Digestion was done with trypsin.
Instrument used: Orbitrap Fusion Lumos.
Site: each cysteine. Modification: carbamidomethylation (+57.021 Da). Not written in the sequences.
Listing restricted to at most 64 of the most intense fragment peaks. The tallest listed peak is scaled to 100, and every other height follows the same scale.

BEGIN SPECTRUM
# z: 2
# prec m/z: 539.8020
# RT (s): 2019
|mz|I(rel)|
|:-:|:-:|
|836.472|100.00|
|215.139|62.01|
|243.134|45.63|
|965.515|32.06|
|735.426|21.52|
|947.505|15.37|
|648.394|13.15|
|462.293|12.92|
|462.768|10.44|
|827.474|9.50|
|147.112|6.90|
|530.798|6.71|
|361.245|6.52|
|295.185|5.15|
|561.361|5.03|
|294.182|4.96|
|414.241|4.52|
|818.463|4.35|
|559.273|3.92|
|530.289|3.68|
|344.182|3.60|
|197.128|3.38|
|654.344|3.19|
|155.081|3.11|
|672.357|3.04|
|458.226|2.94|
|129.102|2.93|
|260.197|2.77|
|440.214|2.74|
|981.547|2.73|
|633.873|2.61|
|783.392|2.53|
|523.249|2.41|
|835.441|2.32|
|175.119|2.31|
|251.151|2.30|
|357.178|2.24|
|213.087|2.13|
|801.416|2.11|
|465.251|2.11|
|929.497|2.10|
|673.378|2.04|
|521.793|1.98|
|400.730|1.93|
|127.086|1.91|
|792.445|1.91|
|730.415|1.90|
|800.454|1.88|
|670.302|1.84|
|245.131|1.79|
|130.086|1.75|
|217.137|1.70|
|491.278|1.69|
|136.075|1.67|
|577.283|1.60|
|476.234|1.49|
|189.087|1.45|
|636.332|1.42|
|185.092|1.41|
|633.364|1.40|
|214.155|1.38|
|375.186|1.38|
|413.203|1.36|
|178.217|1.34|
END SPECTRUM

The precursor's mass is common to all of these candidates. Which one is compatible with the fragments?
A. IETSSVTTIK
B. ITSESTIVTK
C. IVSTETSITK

A, IETSSVTTIK. b and y ions matched: 11 for A, 5 for B and 4 for C.

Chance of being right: 0.99
Peak labels: 147.112 is y1; 260.197 is y2; 361.245 is y3; 462.293 is y4; 561.361 is y5; 648.394 is y6; 735.426 is y7; 836.472 is y8; 965.515 is y9; 243.134 is b2; 344.182 is b3; 129.102 is y1-H2O; 130.086 is y1-NH3; 818.463 is y8-H2O; 947.505 is y9-H2O; 413.203 is b4-H2O; 215.139 is a2; 530.798 is prec-H2O²⁺; 189.087 is internal TS; 375.186 is internal TSSV